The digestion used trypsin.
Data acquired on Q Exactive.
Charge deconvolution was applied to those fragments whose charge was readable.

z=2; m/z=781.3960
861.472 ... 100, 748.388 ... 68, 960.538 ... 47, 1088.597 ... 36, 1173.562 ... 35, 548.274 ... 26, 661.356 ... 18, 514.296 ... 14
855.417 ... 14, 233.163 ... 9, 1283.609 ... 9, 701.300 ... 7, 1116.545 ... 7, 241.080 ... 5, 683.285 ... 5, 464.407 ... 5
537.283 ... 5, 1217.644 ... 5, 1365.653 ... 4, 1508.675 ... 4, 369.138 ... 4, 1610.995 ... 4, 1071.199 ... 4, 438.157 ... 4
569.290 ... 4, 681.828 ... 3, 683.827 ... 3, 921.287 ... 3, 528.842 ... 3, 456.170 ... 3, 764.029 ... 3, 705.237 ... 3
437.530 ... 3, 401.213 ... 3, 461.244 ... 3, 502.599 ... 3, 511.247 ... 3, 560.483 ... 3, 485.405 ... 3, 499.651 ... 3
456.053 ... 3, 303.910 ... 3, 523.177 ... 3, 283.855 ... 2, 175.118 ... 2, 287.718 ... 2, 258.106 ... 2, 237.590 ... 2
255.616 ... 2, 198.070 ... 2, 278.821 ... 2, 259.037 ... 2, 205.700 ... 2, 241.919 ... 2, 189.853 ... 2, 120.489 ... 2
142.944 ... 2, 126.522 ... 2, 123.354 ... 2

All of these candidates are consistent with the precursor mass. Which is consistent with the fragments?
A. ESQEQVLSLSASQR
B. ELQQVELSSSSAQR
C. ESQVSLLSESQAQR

A - ESQEQVLSLSASQR. Matched ions (b and y): 10 for A, 3 for B and 2 for C.

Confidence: 0.98
Labelled peaks:
175.118	y(1)
258.106	int QE
456.170	b(4)-H2O
461.244	y(4)
548.274	y(5)
661.356	y(6)
701.300	b(6)
748.388	y(7)
861.472	y(8)
960.538	y(9)
1088.597	y(10)
1217.644	y(11)